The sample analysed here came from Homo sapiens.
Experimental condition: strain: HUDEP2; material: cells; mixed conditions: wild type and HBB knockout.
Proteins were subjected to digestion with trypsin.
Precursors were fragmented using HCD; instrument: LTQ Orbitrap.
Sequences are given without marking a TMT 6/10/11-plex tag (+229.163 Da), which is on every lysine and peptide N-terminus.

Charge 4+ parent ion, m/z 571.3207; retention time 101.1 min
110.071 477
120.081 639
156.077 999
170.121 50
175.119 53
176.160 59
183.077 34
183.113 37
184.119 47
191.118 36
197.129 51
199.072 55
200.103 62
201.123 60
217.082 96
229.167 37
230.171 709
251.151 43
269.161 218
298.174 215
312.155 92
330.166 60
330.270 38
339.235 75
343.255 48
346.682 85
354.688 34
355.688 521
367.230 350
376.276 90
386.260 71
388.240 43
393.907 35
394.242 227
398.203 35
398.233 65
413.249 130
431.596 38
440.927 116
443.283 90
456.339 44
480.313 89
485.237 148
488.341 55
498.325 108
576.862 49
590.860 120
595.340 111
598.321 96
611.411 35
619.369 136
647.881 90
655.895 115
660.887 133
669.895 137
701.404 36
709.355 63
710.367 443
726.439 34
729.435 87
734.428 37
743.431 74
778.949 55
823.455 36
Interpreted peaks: y1 = 156.077, y2 = 269.161, y3 = 398.203, y4 = 485.237, y5 = 598.321, b1 = 367.230, b1(2+) = 184.119, b2 = 480.313, b3 = 595.340, b3(2+) = 298.174, b4 = 710.367, b4(2+) = 355.688, b5 = 823.455, b6(2+) = 590.860, b6(3+) = 394.242, b7(2+) = 619.369, b7(3+) = 413.249, b8(2+) = 669.895, b9(2+) = 743.431, b10(2+) = 778.949, y2-H2O = 251.151, y6-NH3 = 709.355, y6-H2O(2+) = 354.688, b4-H2O(2+) = 346.682, b8-H2O(2+) = 660.887, b9-H2O(2+) = 734.428, a1 = 339.235, int(LS-H2O) = 183.113, int(SE-H2O) = 199.072, int(AQ) = 200.103, int(LS) = 201.123, int(SE) = 217.082, int(LSE-H2O) = 312.155, int(LSE) = 330.166, int(DDLK) = 701.404, imm H = 110.071, imm F = 120.081, intact tag = 230.171
Top candidate: HLDDLKGTFAQLSELH
Match confidence: 99%
Mods: only the fixed ones
Molecular formula: C97[13C]8H166N24[15N]2O30
Calculated mass: 2281.2472 Da
Error: +2.8 ppm
Bond coverage: 15 of 15
Termini: one end was not made by the enzyme